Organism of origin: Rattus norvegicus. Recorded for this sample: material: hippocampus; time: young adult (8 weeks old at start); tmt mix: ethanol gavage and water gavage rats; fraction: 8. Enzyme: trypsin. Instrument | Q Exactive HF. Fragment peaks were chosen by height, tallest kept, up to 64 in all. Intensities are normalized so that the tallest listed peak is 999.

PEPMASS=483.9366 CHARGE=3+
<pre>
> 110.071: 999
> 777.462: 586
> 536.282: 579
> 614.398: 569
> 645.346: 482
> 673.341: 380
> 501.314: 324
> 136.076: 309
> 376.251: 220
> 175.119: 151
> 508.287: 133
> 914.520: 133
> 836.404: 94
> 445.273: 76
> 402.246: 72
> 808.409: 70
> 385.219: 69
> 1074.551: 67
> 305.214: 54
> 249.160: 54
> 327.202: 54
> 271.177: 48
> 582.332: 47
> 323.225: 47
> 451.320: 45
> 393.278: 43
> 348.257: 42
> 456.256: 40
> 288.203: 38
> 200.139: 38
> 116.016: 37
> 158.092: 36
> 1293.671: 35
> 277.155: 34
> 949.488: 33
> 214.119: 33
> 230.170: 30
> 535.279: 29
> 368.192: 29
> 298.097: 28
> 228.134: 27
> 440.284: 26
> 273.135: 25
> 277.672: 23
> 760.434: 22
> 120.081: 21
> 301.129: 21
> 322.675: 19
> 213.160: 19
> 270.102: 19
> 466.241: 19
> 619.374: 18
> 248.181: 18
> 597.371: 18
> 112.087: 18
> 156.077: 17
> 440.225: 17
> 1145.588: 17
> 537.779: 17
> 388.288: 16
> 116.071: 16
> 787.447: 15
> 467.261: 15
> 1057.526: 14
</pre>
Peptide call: [+304.2071]-AC[+57.0215]HYIVNLR
Confidence: very strong, 99%
Other candidates: none close
Mods: a TMTpro tag on the N-terminus and carbamidomethylation on C2
Chemical formula: C58[13C]7H105N17[15N]2O16S
Explained intensity: 90%
Cleavages seen: 8 of 8
Protein: Voltage-dependent R-type calcium channel subunit alpha-1E (Cacna1e, Q07652)
Observed mass: 1448.788 Da
Assigned peaks:
m/z 110.071: imm(H)
m/z 112.087: imm(R-NH3)
m/z 136.076: imm(Y)
m/z 158.092: y1-NH3
m/z 175.119: y1
m/z 200.139: internal-NL-CO
m/z 213.160: internal-IV
m/z 214.119: internal-VN
m/z 228.134: internal-NL
m/z 249.160: internal-YI-CO
m/z 270.102: internal-C[+57.0215]H-CO
m/z 271.177: y2-NH3
m/z 273.135: internal-HY-CO
m/z 277.155: internal-YI
m/z 288.203: y2
m/z 298.097: internal-C[+57.0215]H
m/z 301.129: internal-HY
m/z 305.214: intact tag
m/z 327.202: internal-IVN
m/z 348.257: a1
m/z 376.251: b1
m/z 385.219: y3-NH3
m/z 402.246: y3
m/z 440.284: internal-IVNL
m/z 466.241: b5-H2O++
m/z 501.314: y4
m/z 508.287: a2
m/z 536.282: b2
m/z 537.779: y8++
m/z 597.371: y5-NH3
m/z 614.398: y5
m/z 645.346: a3
m/z 673.341: b3
m/z 760.434: y6-NH3
m/z 777.462: y6
m/z 808.409: a4
m/z 836.404: b4
m/z 914.520: y7
m/z 949.488: b5
m/z 1057.526: y8-NH3
m/z 1074.551: y8